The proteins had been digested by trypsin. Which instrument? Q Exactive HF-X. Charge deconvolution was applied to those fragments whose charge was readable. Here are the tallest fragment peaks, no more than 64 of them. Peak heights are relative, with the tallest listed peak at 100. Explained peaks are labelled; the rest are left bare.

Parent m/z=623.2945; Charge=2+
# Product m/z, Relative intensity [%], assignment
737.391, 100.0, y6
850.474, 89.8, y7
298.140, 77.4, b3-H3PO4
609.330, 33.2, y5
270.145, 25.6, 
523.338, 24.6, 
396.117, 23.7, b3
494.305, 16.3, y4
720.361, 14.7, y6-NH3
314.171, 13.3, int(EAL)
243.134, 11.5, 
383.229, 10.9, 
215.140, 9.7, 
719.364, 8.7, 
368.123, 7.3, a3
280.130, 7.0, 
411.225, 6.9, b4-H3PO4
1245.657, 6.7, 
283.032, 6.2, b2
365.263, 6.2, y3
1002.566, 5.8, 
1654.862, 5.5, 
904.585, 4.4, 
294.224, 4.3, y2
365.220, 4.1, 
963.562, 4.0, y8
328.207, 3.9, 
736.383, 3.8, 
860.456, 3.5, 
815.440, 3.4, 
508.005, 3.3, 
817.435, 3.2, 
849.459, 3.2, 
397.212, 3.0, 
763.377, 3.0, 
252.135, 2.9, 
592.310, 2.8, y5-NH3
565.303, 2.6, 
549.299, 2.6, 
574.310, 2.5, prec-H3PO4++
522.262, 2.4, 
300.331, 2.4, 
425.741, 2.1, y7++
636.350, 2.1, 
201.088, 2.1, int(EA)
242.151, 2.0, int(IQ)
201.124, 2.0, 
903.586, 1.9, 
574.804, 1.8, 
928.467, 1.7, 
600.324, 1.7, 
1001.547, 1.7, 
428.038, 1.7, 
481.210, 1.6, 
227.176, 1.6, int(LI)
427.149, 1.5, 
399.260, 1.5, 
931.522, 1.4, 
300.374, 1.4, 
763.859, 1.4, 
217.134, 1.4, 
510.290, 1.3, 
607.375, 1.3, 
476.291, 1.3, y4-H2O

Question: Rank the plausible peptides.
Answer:
  S(+79.97)DLIQDEALR(+6.02) - 0.99

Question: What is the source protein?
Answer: E3 SUMO-protein ligase NSE2 (NSMCE2, Q96MF7), residues 223 to 232.